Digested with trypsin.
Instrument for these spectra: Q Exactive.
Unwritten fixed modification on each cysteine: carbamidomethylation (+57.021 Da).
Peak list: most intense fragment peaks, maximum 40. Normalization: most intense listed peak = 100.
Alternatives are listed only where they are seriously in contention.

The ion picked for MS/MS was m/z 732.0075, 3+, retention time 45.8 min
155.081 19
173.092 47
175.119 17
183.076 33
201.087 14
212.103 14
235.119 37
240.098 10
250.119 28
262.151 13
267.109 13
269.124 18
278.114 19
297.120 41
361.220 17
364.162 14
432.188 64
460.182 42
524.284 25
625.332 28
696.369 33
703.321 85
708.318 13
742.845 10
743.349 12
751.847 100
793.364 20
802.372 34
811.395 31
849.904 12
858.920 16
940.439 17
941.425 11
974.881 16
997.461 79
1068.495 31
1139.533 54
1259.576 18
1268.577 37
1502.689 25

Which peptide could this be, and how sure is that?
EAGGYITPHEAAGEDATYVSR
How sure: confident, 99%

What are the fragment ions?
a2 (173.092), y1 (175.119), b2-H2O (183.076), b2 (201.087), internal PH (235.119), b3-H2O (240.098), y2 (262.151), internal HE (267.109), internal GGY (278.114), b4-H2O (297.120), y3 (361.220), internal PHE (364.162), b5-H2O (460.182), y4 (524.284), y5 (625.332), y6 (696.369), y13++ (703.321), y14-H2O++ (742.845), y14-H2O++ 13C (743.349), y14++ (751.847), y15-H2O++ (793.364), y15++ (802.372), y7 (811.395), y16-H2O++ (849.904), y16++ (858.920), y8 (940.439), y9 (997.461), y10 (1068.495), y11 (1139.533), y12 (1268.577), y14 (1502.689)

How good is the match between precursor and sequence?
Calculation gives m/z 732.0064, hence an error of +1.5 ppm.